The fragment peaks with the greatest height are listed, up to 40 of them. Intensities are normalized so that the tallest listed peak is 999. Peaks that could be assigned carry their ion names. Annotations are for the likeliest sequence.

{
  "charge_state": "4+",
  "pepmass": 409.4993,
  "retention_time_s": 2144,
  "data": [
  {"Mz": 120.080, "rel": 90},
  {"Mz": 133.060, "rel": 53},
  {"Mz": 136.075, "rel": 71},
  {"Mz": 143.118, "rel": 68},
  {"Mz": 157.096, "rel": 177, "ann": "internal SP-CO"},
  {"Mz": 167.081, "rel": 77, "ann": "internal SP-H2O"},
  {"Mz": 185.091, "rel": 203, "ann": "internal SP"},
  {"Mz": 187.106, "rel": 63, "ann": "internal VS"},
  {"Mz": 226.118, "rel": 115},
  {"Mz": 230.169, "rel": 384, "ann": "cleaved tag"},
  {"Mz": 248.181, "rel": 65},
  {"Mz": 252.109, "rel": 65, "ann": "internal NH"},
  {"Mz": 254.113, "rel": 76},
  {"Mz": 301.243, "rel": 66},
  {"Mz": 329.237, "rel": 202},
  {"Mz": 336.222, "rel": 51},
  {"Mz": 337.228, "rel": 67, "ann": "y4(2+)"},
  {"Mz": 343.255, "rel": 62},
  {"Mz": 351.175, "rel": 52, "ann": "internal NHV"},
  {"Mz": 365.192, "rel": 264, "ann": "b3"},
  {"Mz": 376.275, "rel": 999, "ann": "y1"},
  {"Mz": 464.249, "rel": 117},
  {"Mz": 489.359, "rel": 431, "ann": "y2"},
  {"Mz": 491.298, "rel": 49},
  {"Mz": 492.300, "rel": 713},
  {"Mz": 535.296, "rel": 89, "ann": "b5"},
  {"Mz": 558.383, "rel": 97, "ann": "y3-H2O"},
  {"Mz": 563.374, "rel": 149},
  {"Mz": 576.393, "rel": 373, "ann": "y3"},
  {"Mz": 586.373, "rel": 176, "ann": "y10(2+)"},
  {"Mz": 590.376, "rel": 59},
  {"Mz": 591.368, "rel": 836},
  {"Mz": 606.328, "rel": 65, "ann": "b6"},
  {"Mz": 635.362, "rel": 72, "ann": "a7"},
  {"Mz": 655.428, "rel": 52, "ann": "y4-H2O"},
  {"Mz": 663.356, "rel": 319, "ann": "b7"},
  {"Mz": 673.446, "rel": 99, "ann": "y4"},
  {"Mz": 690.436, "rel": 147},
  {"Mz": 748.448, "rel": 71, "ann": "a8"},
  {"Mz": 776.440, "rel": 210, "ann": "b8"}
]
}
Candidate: LNHVAAGLVSPSLK(+229.16) (confident)
Molecular formula: C71[13C]4H128N19[15N]O20; Cleavages seen: 10 of 13; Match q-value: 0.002; Protein: Serine/arginine-rich splicing factor 11 (SRSF11, Q05519); Location: 198-211; Species: Homo sapiens; Residues the ladder does not order: L1-H3, V9-S10

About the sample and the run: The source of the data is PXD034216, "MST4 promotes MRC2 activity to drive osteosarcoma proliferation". The sample under study is from Homo sapiens. Sample details: strain: SaOS-2; material: osteosarcoma cells; tmt mix: MST4 overexpression and empty vector control, three replicates each. Protease: trypsin. Which instrument and fragmentation? Orbitrap Fusion and HCD.